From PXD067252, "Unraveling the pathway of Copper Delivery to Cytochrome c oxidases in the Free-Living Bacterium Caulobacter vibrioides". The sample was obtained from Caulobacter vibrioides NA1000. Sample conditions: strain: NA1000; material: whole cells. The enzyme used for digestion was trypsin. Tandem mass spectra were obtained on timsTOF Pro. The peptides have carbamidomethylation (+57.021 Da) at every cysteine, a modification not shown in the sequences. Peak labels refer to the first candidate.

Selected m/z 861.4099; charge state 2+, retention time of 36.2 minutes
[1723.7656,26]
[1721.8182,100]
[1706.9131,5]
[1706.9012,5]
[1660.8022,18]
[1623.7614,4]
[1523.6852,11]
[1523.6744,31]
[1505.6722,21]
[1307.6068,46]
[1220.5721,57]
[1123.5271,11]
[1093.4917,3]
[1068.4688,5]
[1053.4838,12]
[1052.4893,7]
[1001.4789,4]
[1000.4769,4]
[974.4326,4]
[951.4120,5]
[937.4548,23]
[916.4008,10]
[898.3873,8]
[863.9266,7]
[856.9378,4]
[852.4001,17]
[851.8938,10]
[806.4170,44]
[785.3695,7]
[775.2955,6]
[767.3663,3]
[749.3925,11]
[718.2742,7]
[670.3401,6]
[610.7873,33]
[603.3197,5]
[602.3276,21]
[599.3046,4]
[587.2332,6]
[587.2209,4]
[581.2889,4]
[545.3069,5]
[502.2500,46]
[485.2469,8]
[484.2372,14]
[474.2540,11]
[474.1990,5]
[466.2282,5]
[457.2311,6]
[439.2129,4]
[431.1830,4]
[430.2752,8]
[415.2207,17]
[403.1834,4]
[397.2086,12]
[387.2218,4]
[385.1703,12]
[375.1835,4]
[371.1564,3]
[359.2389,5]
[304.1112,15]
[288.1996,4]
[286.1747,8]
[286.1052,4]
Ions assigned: 288.1996 [y2]; 359.2389 [y3]; 430.2752 [y4]; 545.3069 [y5]; 602.3276 [y6]; 749.3925 [y7]; 806.4170 [y8]; 937.4548 [y9]; 1052.4893 [y10]; 1123.5271 [y11]; 1220.5721 [y12]; 610.7873 [y12++]; 1307.6068 [y13]; 1523.6744 [y15]; 286.1747 [b3]; 415.2207 [b4]; 502.2500 [b5]; 599.3046 [b6]; 670.3401 [b7]; 785.3695 [b8]; 916.4008 [b9]; 1505.6722 [y15-H2O]; 397.2086 [b4-H2O]; 484.2372 [b5-H2O]; 581.2889 [b6-H2O]; 767.3663 [b8-H2O]; 898.3873 [b9-H2O]; 387.2218 [a4]; 474.2540 [a5]; 852.4001 [precursor-H2O++]; 1721.8182 [precursor]; 286.1052 [SES-H2O internal]; 304.1112 [SES internal]; 371.1564 [SPAD internal]; 385.1703 [ESPA internal]; 403.1834 [VSES internal]
Shortlist:
1) VVSESPADMGFGDAAIR, 99%
Modifications: none
Mass error: -2.2 ppm
Share of listed intensity explained: 77%
Cleavages seen: 14 of 16
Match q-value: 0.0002
Protein: TonB1 protein (tonB1, A0A0H3C912)
Organism: Caulobacter vibrioides
Termini: one end was not made by the enzyme
Order taken from the database: I16-R17